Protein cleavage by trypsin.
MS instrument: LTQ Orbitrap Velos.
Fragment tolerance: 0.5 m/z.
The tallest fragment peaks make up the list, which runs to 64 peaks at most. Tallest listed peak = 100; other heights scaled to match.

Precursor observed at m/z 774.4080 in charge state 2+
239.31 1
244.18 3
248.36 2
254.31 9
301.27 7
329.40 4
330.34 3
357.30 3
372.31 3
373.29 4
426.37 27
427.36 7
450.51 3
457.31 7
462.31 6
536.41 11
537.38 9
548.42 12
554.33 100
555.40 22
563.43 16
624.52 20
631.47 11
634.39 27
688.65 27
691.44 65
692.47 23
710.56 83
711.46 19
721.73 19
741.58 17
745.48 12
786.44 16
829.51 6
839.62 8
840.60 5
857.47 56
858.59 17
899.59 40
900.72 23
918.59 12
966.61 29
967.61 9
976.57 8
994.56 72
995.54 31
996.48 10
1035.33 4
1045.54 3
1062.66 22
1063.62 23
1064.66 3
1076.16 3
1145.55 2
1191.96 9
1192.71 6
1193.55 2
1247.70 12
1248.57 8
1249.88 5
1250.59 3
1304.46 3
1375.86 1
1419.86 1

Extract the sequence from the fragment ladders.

From precursor m/z 774.4080 and charge 2+, the neutral mass comes to 1546.801 Da.

y ladder, read from the C-terminal end, beginning with water plus a proton (19.018):
y(n) 301.27: +282.25 = unidentified residues
y(n) 457.31: +156.04 = R
y(n) 554.33: +97.02 = P
y(n) 691.44: +137.11 = H
y(n) 899.59: +208.15 = a gap that fits A + H (order open)
y(n) 1062.66: +163.07 = Y
y(n) 1375.86: +313.20 = unidentified residues
Remaining mass between the last y ion and MH+: 171.95 = a gap that fits A + T, or D + G (order open)

b ladder (N-terminus first), start = proton (1.007):
b(n) 244.18: +243.17 = a gap that fits D + K/Q, or E + N, or G + W, or R + S (order open)
b(n) 357.30: +113.12 = L/I
b(n) 786.44: +429.14 = unidentified residues
b(n) 857.47: +71.03 = A
b(n) 994.56: +137.09 = H
b(n) 1247.70: +253.14 = a gap that fits P + R (order open)
Remainder from the last b ion to MH+ minus water: 282.10 = unidentified residues

b 244.18 plus y 1375.86 differs from the neutral mass plus two protons by 71.22 = A
b 357.30 plus y 1062.66 differs from the neutral mass plus two protons by 128.86 = E
b 786.44 plus y 899.59 differs from the neutral mass plus two protons by 137.21 = H

That gives <gap 171.95>ALEYHAHPR<gap 282.25>; these steps do not settle the rest. Each L may be isoleucine.

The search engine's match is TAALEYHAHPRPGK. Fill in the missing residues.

- TA: calculated 172.085, observed 171.95
- PGK: calculated 282.169, observed 282.25
Calculated mass 1546.800 Da; observed 1546.801 Da.

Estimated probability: 99%
Identified fragments:
b3 244.18
y3 301.27
a4 329.40
b4 357.30
y8(2+) 450.51
y4 457.31
y5-H2O 536.41
y5 554.33
y5+i 555.40
b11(2+) 624.52
b6-H2O 631.47
y12(2+) 688.65
y6 691.44
y6+i 692.47
y7-NH3 745.48
b7 786.44
a8 829.51
b8 857.47
b8+i 858.59
y8 899.59
y8+i 900.72
b9-H2O 976.57
b9 994.56
b9+i 995.54
y9-NH3 1045.54
y9 1062.66
a10 1063.62
b11 1247.70
b11+i 1248.57
y12 1375.86